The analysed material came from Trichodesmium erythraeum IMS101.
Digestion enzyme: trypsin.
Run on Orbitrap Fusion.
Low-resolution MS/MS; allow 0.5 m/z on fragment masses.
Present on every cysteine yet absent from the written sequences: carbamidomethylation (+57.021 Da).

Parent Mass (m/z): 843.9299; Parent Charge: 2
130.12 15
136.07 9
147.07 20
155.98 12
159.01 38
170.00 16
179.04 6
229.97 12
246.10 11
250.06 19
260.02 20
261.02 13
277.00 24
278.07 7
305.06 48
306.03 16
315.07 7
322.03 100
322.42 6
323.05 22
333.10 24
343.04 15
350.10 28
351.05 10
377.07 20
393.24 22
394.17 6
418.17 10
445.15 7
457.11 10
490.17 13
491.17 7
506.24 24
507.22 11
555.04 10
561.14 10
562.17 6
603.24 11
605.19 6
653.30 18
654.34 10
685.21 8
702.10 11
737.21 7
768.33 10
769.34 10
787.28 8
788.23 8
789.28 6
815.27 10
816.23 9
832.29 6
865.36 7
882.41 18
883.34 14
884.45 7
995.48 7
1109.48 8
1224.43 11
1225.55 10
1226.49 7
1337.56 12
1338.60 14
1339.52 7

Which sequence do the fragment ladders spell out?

Since the precursor at m/z 843.9299 has charge 2+, its neutral mass is 1685.845 Da.

y series, C-terminal end first, starting from the mass of water plus a proton (19.018):
y1 147.07: +128.05 = K/Q
y2 246.10: +99.03 = V
y3 393.24: +147.14 = F
y4 506.24: +113.00 = L/I
y5 653.30: +147.06 = F
y6 768.33: +115.03 = D
y7 882.41: +114.08 = N
y8 995.48: +113.07 = L/I
y9 1109.48: +114.00 = N
y10 1224.43: +114.95 = D
y11 1337.56: +113.13 = L/I
What is left from the last y ion to MH+: 349.29 = perhaps W + Y (order unknown)

These singly charged ions give only part of the sequence: <gap 349.29>LDNLNDFLFV(K/Q). Any L could be I.

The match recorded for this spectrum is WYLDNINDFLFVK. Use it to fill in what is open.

349.29 = WY (calculated 349.143)
Total: 1685.845 Da calculated, 1685.845 Da from the precursor.

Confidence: 0.99
Fragment matches: y1+ at 147.07; y2+ at 246.10; y3+ at 393.24; y4+ at 506.24; y5+ at 653.30; y6+ at 768.33; y7+ at 882.41; y8+ at 995.48; y9+ at 1109.48; y10+ at 1224.43; y11+ at 1337.56; b2+ at 350.10; y1-NH3+ at 130.12; y7-NH3+ at 865.36; b2-NH3+ at 333.10; b3-H2O+ at 445.15; b6-H2O+ at 787.28; a2+ at 322.03; imm(Y) at 136.07; b2+ isotope at 351.05; y3+ isotope at 394.17; y4+ isotope at 507.22; y5+ isotope at 654.34; y10+ isotope at 1225.55